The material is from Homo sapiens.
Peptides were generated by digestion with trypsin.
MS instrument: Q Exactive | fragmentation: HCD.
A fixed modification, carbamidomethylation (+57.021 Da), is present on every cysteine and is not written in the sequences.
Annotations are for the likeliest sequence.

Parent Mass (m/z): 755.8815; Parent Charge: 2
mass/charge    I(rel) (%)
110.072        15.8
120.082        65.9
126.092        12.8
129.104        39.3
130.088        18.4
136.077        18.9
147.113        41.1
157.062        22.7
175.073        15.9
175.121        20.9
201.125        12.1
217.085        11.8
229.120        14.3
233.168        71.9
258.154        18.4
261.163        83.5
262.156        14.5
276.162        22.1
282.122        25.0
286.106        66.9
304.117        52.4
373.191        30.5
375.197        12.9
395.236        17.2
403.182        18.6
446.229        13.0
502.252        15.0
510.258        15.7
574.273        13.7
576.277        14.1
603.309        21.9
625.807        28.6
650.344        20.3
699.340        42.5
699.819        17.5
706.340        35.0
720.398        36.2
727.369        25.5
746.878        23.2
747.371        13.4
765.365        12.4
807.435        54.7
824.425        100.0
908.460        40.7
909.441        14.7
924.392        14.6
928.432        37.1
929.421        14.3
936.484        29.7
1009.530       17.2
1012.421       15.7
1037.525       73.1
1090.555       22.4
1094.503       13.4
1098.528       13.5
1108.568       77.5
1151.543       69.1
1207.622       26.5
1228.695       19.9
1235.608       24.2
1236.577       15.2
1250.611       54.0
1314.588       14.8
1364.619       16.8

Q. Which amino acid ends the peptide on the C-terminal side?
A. K (lysine).

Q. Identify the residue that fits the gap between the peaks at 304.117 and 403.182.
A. For a gap of 99.065, the match is valine (V), with residue mass 99.068.

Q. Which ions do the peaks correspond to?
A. y1 +K 147.113 | y3 +FT 395.236 | y4 +D 510.258 | y6 +PL 720.398 | y7 +S 807.435 | y8 +E 936.484 | y9 +T 1037.525 | y10 +A 1108.568 | y11 +V 1207.622 | b2 +SS 175.073 | b3 +E 304.117 | b4 +V 403.182 | b13 1364.619 | y1-H2O 129.104 | y1-NH3 130.088 | y10-H2O 1090.555 | b2-H2O 157.062 | b3-H2O 286.106 | precursor-H2O 2+ 746.878 | precursor-NH3 2+ 747.371 | imm F 120.082

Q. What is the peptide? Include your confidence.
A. SSEVATESPLDFTK - 99%

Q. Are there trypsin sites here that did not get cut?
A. None were missed.

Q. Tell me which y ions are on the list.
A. y1, y3, y4, y6, y7, y8, y9, y10 and y11.

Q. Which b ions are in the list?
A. b2, b3, b4 and b13.

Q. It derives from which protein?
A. Nucleolar complex protein 3 homolog (NOC3L, Q8WTT2), residues 780 to 793.